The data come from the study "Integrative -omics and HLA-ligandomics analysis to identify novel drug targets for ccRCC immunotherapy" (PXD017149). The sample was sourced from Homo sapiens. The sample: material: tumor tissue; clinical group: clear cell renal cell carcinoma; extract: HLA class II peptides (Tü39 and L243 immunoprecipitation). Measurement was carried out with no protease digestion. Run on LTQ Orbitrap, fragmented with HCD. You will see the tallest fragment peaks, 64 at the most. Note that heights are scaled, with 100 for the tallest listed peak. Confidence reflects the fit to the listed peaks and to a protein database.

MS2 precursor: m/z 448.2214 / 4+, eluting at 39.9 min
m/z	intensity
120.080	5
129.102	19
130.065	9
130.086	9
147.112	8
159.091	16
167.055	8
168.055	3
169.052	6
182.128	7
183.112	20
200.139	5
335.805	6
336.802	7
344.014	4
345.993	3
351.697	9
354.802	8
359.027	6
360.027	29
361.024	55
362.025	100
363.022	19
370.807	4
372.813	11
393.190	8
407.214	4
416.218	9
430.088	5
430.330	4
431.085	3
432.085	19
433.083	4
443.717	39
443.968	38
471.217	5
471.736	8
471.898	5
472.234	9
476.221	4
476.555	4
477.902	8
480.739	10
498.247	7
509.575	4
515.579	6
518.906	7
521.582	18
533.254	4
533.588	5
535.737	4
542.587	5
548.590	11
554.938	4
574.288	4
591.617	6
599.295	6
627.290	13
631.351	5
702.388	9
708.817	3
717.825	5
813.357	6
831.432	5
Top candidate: QVMREWEEAERQAK (prob. 99%)
Calculated monoisotopic mass: 1788.8577 Da | Precursor mass error: -0.7 ppm | Precursor neutral mass: 1788.856 Da | Order not fixed by the main ion series: Q1-V2, R4-W6, E10-A13
Fragment annotation:
129.10  y1-H2O
130.09  y1-NH3
147.11  y1
159.09  imm. W
200.14  a2
351.70  y6++
407.21  y7-H2O++
416.22  y7++
443.72  precursor-H2O++++
443.97  precursor-NH3++++
471.22  b7-H2O++
471.74  y8-H2O++
472.23  y8-H2O++ isotope
477.90  y11+++
480.74  y8++
498.25  b4-NH3
521.58  y12+++
535.74  b8-H2O++
548.59  b13+++
627.29  b5-NH3
631.35  y5
702.39  y6
831.43  y7